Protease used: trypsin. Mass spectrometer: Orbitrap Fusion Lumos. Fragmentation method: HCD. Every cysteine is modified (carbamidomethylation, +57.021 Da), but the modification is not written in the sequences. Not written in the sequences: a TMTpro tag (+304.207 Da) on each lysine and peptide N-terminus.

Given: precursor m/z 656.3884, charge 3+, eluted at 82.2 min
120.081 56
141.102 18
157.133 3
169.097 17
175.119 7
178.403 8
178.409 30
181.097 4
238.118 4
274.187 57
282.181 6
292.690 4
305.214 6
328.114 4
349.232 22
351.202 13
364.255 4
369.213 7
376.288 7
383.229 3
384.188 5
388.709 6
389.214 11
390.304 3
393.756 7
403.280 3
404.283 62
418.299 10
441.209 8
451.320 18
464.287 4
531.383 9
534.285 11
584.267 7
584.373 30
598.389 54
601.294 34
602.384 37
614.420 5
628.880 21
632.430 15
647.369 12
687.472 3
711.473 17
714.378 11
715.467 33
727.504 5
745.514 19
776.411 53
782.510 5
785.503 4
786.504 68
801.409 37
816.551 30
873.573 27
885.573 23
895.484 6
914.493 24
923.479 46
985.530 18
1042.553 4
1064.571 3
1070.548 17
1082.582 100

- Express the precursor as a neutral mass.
  That works out to 1966.143 Da: (m/z − 1.00728) × 3.

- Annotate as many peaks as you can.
    175.119 y1
  274.187 y2
  389.214 y3
  601.294 y5
  714.378 y6
  801.409 y7
  914.493 y8
  985.530 y9
  1082.582 y10
  404.283 b1
  602.384 b3
  715.467 b4
  786.504 b5
  885.573 b6
  584.267 y5-NH3
  1064.571 y10-H2O
  584.373 b3-H2O
  376.288 a1
  687.472 a4
  141.102 internal-PA-CO
  169.097 internal-PA
  282.181 internal-PAI
  328.114 internal-PDD
  369.213 internal-PAIS
  383.229 internal-PTLA
  305.214 tag ion

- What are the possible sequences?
  VPTLAVPAISLPDDVR (prob. 99%)
Looks chimeric with: IITLAGPTNAIFK, 3+, precursor 656.41. Ions: y1 451.320, b2 531.383, y2 598.389, b3 632.430, y3 711.473, b4 745.514, y4 782.510, b5 816.551, b6 873.573